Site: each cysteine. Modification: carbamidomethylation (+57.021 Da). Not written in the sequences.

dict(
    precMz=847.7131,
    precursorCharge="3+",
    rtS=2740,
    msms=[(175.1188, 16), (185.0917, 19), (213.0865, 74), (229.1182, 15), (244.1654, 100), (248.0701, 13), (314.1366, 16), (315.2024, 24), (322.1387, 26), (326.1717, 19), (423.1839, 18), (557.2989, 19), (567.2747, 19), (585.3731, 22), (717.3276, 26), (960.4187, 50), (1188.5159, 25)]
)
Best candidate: TGYTPDITGTSCVDLNECNQAPK, probable
Mods: only the fixed ones
Molecular formula: C104H165N29O41S2
Calculated mass: 2540.1159 Da
Precursor error: +0.6 ppm
Intensity explained: 86%
Backbone bonds with an ion: 8 of 22
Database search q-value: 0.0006
Source protein: Fibrillin-1 (FBN1, P35555)
Taxon: Homo sapiens
Measured neutral mass: 2540.117 Da
Peak annotations: 244.17 y2, 213.09 internal PD, 960.42 y8, 322.14 b3, 717.33 y6, 1188.52 y10, 315.20 y3, 185.09 internal PD-CO, 326.17 internal PDI, 557.30 y5, 423.18 b4, 229.12 internal DI, 248.07 internal SC

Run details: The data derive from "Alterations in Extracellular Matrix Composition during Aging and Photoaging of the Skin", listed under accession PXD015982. Sample: Homo sapiens. The study examines how intrinsic aging and photoaging change the proteomic composition of the human dermal extracellular matrix. Skin from six donors in two groups (likely young and aged) was sampled at the hip, the inner arm (sun-protected) and the forearm (sun-exposed). Each sample was split into sequential cellular, soluble ECM and insoluble ECM fractions, which were analysed separately. Sample conditions: material: skin, inner arm (sun-protected); extract: cellular fraction (NaCl/CHAPS). Proteolysis was carried out with trypsin. Instrument: LTQ Orbitrap Velos.